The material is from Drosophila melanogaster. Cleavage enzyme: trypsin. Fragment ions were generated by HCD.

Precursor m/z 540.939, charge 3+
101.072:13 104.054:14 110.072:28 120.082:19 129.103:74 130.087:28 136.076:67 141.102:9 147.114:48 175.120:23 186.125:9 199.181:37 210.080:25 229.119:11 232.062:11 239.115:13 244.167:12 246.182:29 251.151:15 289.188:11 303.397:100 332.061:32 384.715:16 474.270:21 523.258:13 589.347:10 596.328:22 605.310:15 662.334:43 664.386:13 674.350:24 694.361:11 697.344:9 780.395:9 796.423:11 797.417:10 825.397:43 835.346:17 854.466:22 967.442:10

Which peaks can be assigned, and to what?
147.114	y1 +K
289.188	y3 +AA
474.270	y5 +GQ
605.310	y6 +M
662.334	y7 +G
825.397	y8 +Y
697.344	b6
796.423	b7 +V
129.103	y1-H2O
130.087	y1-NH3
101.072	immonium Q
104.054	immonium M
110.072	immonium H
136.076	immonium Y

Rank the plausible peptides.
KITHC[+57.0215]GVYGMGQAAK, probability 99%

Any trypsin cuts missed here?
Yes: after K1 (1 in all).

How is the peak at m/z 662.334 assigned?
m/z 662.334 is identified as y7, representing the last 7 residues (GMGQAAK), charge 1+.